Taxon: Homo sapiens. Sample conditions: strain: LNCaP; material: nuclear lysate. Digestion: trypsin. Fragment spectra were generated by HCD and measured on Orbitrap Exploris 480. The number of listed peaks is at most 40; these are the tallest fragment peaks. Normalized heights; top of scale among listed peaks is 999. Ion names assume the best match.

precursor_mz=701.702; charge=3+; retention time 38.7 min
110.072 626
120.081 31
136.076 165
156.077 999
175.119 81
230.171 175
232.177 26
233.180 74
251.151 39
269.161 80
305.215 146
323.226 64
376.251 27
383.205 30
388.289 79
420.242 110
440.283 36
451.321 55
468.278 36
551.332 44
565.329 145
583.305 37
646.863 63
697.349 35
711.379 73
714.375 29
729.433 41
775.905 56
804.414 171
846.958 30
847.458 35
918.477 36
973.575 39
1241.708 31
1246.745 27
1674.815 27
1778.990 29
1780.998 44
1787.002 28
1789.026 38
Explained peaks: 156.077 -> y1 +H | 269.161 -> y2 +I | 383.205 -> y3 +N | 420.242 -> b1 +(+304.21)-D | 583.305 -> b2 +Y | 697.349 -> b3 +N | 565.329 -> b4 2+ +K(+304.21) | 646.863 -> b5 2+ +Y | 711.379 -> b6 2+ +E | 775.905 -> b7 2+ +E | 804.414 -> b8 2+ +G | 251.151 -> y2-H2O | 110.072 -> immonium H | 136.076 -> immonium Y | 305.215 -> whole tag
Best match: (+304.21)-DYNK(+304.21)YEEGINIH
Est. probability: 99%
Competing matches: none close
Modifications: a TMTpro tag on the N-terminus and a TMTpro tag on K4
Matched intensity: 70%
Bonds covered: 11 of 11
Protein match: Cleavage stimulation factor subunit 3 (CSTF3, Q12996)
Residues: 189-200
Specificity: one end was not made by the enzyme
Residues the ladder does not order: none